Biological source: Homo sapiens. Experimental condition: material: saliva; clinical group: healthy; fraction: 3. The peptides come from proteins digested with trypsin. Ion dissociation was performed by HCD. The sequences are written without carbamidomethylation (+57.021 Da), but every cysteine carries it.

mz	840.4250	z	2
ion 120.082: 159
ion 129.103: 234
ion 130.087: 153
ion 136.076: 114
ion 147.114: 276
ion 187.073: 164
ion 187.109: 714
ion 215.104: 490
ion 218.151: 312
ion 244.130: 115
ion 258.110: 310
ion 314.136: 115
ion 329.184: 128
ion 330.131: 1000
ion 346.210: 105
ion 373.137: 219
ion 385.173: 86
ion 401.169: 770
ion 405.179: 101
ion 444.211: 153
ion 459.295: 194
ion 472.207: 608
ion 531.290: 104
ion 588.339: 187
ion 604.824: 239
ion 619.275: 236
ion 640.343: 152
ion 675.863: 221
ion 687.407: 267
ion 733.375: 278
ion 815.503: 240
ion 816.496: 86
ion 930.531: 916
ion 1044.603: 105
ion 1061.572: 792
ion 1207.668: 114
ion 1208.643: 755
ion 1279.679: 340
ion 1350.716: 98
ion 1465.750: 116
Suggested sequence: DVDAAFMN[Deamidated]KVELQAK, secure, 99%
Formula: C73H118N18O25S
Precursor error: +7.0 ppm
Matched intensity: 93%
Bond coverage: 13 of 14
Source protein: Keratin, type II cytoskeletal 2 oral (KRT76, Q01546)
Position in protein: 293-307
Species: Homo sapiens
Measured neutral mass: 1678.835 Da
Assignments: b_3 (330.131) | y_8 (930.531) | y_9 (1061.572) | b_4 (401.169) | y_10 (1208.643) | a_2 (187.109) | b_5 (472.207) | b_2 (215.104) | y_11 (1279.679) | y_2 (218.151) | internal-DAA (258.110) | y_13(2+) (733.375) | y_1 (147.114) | y_6 (687.407) | y_7 (815.503) | y_10(2+) (604.824) | b_6 (619.275) | y_1-H2O (129.103) | y_12(2+) (675.863) | y_4 (459.295) | y_5 (588.339) | internal-DA (187.073) | F immonium (120.082) | a_5 (444.211) | y_1-NH3 (130.087) | y_11(2+) (640.343) | y_3-NH3 (329.184) | y_13 (1465.750) | internal-N[Deamidated]K (244.130) | y_3 (346.210) | y_9(2+) (531.290) | internal-DAAF (405.179) | y_12 (1350.716)